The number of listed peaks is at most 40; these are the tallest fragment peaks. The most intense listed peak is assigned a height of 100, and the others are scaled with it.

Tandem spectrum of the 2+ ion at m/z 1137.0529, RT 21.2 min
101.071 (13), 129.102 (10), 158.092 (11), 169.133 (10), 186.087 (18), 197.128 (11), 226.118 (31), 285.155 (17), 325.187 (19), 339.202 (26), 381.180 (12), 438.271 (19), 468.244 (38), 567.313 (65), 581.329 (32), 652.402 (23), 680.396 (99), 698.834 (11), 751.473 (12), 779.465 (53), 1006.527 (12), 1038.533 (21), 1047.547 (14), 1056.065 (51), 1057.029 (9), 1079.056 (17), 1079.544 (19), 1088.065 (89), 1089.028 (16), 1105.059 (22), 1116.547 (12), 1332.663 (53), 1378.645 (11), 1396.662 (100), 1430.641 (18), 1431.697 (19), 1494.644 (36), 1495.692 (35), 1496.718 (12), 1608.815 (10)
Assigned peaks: 1396.662 -> y12-H3PO4+, 680.396 -> b6+, 1088.065 -> precursor-H3PO4++, 567.313 -> b5+, 779.465 -> b7+, 468.244 -> int(PQLE), 1494.644 -> y12+, 581.329 -> int(PQLEI), 226.118 -> int(PQ), 339.202 -> int(PQL), 652.402 -> a6+, 1105.059 -> precursor-CH4SO++, 1038.533 -> y18-H3PO4++, 325.187 -> b3+, 438.271 -> b4+, 1430.641 -> y12-CH4SO+, 101.071 -> imm. Q, 381.180 -> y3+, 751.473 -> a7+, 1116.547 -> y9+, 698.834 -> y12-H3PO4++, 197.128 -> b2+, 129.102 -> y1-H2O+, 169.133 -> a2+, 1608.815 -> y14-H3PO4+
Match: VPQLEIVPNS[Phospho]AEERLHSM[Oxidation]K
Est. probability: 0.98
Elemental formula: C94H158N27O34PS
Species: Bos taurus
Precursor neutral mass: 2272.091 Da

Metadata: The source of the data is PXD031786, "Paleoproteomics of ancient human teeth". Organism: Homo sapiens. Protease used: trypsin. Measured on Orbitrap Exploris 480.